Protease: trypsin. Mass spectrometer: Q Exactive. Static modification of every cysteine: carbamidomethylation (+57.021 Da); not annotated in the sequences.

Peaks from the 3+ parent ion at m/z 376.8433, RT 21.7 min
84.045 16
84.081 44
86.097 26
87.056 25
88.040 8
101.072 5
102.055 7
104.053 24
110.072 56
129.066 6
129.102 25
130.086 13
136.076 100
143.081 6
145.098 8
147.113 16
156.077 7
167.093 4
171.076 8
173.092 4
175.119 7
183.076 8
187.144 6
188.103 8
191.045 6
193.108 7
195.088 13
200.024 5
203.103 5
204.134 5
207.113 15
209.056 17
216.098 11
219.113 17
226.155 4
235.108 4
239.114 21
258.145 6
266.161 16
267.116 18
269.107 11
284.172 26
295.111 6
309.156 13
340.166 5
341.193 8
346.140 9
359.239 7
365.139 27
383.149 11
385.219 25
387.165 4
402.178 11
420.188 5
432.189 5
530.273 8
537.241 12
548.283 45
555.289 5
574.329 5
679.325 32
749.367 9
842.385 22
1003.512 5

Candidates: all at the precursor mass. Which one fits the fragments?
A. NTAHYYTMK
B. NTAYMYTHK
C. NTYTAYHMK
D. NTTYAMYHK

Choice B, NTAYMYTHK.

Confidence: secure, 99%
Peaks accounted for: imm K-NH3 (84.081); a1 (87.056); imm M (104.053); imm H (110.072); y1-H2O (129.102); y1-NH3 (130.086); imm Y (136.076); TA-CO internal (145.098); y1 (147.113); TA internal (173.092); a2 (188.103); AY-CO internal (207.113); b2 (216.098); AY internal (235.108); TH internal (239.114); y2-H2O (266.161); YM-CO internal (267.116); y2 (284.172); YM internal (295.111); y5^2 (340.166); y3 (385.219); YTH internal (402.178); b4-H2O (432.189); y4-H2O (530.273); y4 (548.283); y5 (679.325); y6 (842.385)